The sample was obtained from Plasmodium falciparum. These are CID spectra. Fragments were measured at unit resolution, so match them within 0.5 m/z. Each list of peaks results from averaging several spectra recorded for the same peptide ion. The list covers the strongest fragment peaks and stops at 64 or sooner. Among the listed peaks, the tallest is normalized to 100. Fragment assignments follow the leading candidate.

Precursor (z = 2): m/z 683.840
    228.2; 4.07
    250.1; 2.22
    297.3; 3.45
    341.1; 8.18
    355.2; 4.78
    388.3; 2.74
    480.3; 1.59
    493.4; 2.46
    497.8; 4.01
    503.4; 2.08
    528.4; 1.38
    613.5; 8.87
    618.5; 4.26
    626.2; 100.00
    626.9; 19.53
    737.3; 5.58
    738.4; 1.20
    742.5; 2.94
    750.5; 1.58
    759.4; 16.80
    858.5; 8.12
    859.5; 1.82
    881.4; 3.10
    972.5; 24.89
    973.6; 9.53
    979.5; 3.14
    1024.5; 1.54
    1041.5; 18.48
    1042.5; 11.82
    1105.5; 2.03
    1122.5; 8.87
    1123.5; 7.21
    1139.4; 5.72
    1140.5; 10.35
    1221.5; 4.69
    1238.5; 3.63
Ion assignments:
y3	388.3
y6	759.4
y7	858.5
y8	972.5
y9	1139.4
y10	1238.5
b2	228.2
b6	737.3
b8	979.5
y6-NH3	742.5
y9-H3PO4	1041.5
y10-H3PO4	1140.5
y10-NH3	1221.5
b3-H3PO4	297.3
b8-H3PO4	881.4
b9-H3PO4²⁺	497.8
b10-H3PO4	1122.5
b6 M+1	738.4
y7 M+1	859.5
y8 M+1	973.6
y9-H3PO4 M+1	1042.5
b10-H3PO4 M+1	1123.5
Top hit: KVS[Phospho]NVEQNLQK
Estimated confidence: 0.99
Modifications: phosphorylation on S3
Share of listed intensity explained: 50%
Cleavages seen: 7 of 10